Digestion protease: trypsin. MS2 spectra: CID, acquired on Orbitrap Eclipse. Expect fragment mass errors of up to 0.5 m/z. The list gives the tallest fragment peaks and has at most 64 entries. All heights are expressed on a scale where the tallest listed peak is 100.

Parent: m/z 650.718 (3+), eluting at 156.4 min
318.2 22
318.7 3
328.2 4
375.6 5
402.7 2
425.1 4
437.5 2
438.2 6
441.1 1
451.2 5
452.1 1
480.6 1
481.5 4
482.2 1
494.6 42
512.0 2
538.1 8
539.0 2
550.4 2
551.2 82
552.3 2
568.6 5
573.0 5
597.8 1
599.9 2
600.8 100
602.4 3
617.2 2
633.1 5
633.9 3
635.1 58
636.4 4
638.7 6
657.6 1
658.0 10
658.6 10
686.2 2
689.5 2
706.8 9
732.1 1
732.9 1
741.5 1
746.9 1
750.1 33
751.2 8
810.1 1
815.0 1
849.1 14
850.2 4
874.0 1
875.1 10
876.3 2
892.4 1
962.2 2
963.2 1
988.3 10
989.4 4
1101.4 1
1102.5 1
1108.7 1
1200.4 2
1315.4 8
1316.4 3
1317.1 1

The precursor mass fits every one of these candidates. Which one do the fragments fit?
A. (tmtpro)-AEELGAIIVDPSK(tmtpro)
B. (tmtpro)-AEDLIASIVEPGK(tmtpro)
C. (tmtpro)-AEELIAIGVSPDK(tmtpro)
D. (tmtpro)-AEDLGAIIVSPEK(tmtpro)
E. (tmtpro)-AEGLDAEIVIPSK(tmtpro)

A = (tmtpro)-AEELGAIIVDPSK(tmtpro). Matched ions (b and y): 18 for A, 2 for B, 11 for C, 2 for D and 7 for E.

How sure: 99%
Ion assignments:
600.8: b9++
551.2: b8++
635.1: y3
494.6: b7++
750.1: y4
318.2: y3++
849.1: y5
988.3: b7
658.0: b10++
875.1: b6
706.8: b11++
538.1: y2
1315.4: b10
751.2: y4 isotope
438.2: b6++
375.6: y4++
451.2: y1
481.5: y6++
425.1: y5++
850.2: y5 isotope
989.4: b7 isotope
1316.4: b10 isotope
602.4: y9++
962.2: y6
539.0: y2 isotope
876.3: b6 isotope
452.1: y1 isotope
963.2: y6 isotope
1101.4: b8